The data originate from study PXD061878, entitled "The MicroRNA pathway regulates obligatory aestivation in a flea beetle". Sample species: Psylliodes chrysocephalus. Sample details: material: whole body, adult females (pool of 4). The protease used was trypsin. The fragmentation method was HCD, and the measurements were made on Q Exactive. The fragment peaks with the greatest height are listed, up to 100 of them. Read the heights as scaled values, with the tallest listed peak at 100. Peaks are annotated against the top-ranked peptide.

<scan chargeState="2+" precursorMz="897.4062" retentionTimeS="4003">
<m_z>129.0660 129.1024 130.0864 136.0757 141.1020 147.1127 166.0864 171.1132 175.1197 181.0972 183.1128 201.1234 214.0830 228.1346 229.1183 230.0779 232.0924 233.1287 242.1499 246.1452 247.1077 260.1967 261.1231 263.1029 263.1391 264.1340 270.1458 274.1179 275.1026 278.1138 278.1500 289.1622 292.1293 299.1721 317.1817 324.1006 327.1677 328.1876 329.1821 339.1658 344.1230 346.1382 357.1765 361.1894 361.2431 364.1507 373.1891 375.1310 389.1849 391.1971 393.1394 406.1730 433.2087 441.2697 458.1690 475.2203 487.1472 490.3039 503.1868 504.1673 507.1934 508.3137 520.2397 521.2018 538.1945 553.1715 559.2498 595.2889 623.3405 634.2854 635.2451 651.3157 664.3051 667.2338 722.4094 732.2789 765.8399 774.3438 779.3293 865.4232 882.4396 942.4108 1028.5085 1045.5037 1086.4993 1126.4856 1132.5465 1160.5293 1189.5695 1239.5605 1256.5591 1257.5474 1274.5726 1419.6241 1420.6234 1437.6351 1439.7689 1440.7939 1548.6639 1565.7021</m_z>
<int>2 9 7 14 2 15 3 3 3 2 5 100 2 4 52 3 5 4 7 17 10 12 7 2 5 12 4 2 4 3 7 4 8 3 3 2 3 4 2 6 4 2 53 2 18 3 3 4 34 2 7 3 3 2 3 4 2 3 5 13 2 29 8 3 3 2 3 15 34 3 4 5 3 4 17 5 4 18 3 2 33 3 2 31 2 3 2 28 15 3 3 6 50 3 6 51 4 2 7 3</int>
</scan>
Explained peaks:
- 129.1024: y1-H2O
- 130.0864: y1-NH3
- 136.0757: imm(Y)
- 147.1127: y1
- 201.1234: a2
- 229.1183: b2
- 230.0779: internal ND
- 242.1499: internal LQ
- 260.1967: y2
- 263.1029: internal DF
- 264.1340: internal QY-CO
- 278.1138: internal YN
- 292.1293: internal QY
- 324.1006: internal YC[Carbamidomethyl]
- 329.1821: a3
- 339.1658: b3-H2O
- 346.1382: internal DFT-H2O
- 357.1765: b3
- 361.2431: y3
- 364.1507: internal DFT
- 375.1310: internal C[Carbamidomethyl]VD
- 393.1394: internal YND
- 406.1730: internal QYN
- 433.2087: y7-NH3²⁺
- 490.3039: y4-H2O
- 508.3137: y4
- 520.2397: b4
- 521.2018: internal QYND
- 538.1945: internal DYC[Carbamidomethyl]V
- 553.1715: internal NDYC[Carbamidomethyl]
- 623.3405: y5
- 634.2854: b5
- 722.4094: y6
- 732.2789: b6-NH3
- 774.3438: y12-H2O²⁺
- 882.4396: y7
- 1045.5037: y8
- 1160.5293: y9
- 1256.5591: y10-H2O
- 1257.5474: y10-NH3
- 1274.5726: y10
- 1419.6241: y11-H2O
- 1437.6351: y11
- 1548.6639: y12-NH3
- 1565.7021: y12
Best candidate: DLQYNDYC[Carbamidomethyl]VDFTLK (prob. 99%)
Mods: carbamidomethylation on C8 | Molecular formula: C80H116N18O27S | Precursor error: +0.0 ppm | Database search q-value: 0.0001 | Source protein: Apolipophorin (PSYICH_LOCUS3168, A0A9P0CET2) | Species: Psylliodes chrysocephalus | Precursor neutral mass: 1792.798 Da | Order not fixed by the main ion series: D1-L2